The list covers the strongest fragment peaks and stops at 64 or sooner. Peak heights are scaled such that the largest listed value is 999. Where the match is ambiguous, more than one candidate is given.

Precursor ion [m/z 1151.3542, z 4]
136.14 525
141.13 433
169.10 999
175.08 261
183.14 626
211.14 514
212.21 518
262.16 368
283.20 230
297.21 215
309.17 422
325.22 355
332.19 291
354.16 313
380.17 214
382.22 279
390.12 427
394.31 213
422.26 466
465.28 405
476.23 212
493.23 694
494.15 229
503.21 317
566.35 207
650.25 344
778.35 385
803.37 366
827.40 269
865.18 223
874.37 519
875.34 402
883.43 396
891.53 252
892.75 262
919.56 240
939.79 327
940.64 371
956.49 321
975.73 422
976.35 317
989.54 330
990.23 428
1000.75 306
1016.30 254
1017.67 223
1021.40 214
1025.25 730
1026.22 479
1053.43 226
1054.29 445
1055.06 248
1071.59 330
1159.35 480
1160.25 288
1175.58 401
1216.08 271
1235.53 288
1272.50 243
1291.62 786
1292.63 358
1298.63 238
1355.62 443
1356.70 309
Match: APPNLPQGVPPLLHNQYLVGPGGLLPAYPIYGYDELQM(+15.99)LQSR (prob. 99%)
Elemental formula: C213H325N53O59S | Precursor error: +2.1 ppm | Backbone bonds with an ion: 20 of 41 | Protein: Ubiquitin-associated protein 2 (Ubap2, Q91VX2) | Organism: Mus musculus
Fragment ions: 175.08 (y1), 262.16 (y2), 390.12 (y3), 503.21 (y4), 650.25 (y5), 778.35 (y6), 891.53 (y7), 1298.63 (y10), 1355.62 (y11), 865.18 (y14^2), 169.10 (b2), 380.17 (b4), 493.23 (b5), 874.37 (b9), 975.73 (b18^2), 1025.25 (b19^2), 1053.43 (b20^2), 1159.35 (b23^2), 1216.08 (b24^2), 1272.50 (b25^2), 476.23 (b5-17), 141.13 (a2), 136.14 (immonium Y), 494.15 (b5 M+1), 1356.70 (y11 M+1)

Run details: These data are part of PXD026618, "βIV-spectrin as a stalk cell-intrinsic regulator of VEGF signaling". The sample was sourced from Mus musculus. The experiment used Orbitrap Fusion Lumos as its mass spectrometer. MS2 resolution: low (0.5 m/z tolerance).